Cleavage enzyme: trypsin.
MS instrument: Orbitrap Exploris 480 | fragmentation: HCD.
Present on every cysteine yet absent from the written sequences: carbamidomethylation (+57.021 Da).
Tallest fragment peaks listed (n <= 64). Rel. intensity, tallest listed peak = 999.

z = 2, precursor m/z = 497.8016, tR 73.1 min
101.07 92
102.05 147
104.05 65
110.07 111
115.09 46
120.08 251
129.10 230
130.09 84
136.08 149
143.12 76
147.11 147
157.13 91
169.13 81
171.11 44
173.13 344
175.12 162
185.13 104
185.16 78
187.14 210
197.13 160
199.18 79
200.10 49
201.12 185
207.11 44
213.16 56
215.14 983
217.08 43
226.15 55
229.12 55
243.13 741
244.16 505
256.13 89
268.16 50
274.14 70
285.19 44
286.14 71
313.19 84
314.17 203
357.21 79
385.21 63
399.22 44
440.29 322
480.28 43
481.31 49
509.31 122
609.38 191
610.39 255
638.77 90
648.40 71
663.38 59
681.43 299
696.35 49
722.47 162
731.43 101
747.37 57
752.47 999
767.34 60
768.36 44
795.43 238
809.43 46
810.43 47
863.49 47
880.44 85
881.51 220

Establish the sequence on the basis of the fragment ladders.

The precursor ion (m/z 497.8016, charge 2+) has a neutral mass of 993.589 Da.

y-ion series, C-terminus onward, starting at 19.018 (water plus a proton):
y1 147.11: +128.09 = K
y2 244.16: +97.05 = P
y4 440.29: +196.13 = a gap, perhaps P + V
y6 610.39: +170.10 = a gap, perhaps A + V, or G + L/I
y7 681.43: +71.04 = A
y8 752.47: +71.04 = A
y9 881.51: +129.04 = E
Step from the last y ion to MH+: 113.09 = L/I

We read the b series from the N-terminus, starting from a proton (1.007):
b2 243.13: +242.12 = a gap, perhaps E + L/I, or K + N
b3 314.17: +71.04 = A
b4 385.21: +71.04 = A

Together the steps give LEAA<170.10><196.13>PK, with each open stretch written as its mass. Mass does not tell L from I, so L stands for either.

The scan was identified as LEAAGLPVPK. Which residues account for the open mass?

Gap 170.10 -> GL (170.106)
Gap 196.13 -> PV (196.121)
Peptide mass: 993.586 Da (calculated).

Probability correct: 99%
Marked peaks: y1 = 147.11 | y2 = 244.16 | y4 = 440.29 | y6 = 610.39 | y7 = 681.43 | y8 = 752.47 | y9 = 881.51 | b2 = 243.13 | b3 = 314.17 | b4 = 385.21 | y1-H2O = 129.10 | y1-NH3 = 130.09 | y2-H2O = 226.15 | y9-H2O = 863.49 | a2 = 215.14 | a4 = 357.21 | internal GL-CO = 143.12 | internal PV-CO = 169.13 | internal GL = 171.11 | internal PV = 197.13 | internal AAG = 200.10 | internal GLP = 268.16 | internal AAGL = 313.19 | imm. E = 102.05